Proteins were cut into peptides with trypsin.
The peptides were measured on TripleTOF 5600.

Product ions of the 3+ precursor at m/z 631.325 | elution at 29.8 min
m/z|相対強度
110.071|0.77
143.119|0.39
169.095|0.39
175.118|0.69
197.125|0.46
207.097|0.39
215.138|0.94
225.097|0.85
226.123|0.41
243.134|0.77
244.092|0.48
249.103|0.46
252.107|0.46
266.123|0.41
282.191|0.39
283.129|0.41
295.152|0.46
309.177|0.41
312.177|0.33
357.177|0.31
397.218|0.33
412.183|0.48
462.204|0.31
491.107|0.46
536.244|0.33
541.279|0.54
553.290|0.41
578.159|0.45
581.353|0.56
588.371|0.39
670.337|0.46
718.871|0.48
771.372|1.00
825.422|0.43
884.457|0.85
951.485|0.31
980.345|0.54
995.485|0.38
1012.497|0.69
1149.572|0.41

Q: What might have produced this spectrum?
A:
* LENVSLSHQLTETQHR (almost certain, 99%)

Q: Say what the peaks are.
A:
imm(H): 110.071
y1+: 175.118
a2+: 215.138
int(SH): 225.097
b2+: 243.134
int(EN): 244.092
int(HQ): 266.123
y2-NH3+: 295.152
y2+: 312.177
b3+: 357.177
y4+: 541.279
y5+: 670.337
y12++: 718.871
y6+: 771.372
y14++: 825.422
y7+: 884.457
y8-NH3+: 995.485
y9+: 1149.572

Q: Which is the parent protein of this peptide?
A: Golgin subfamily A member 3 (Golga3, P55937), residues 611 to 626.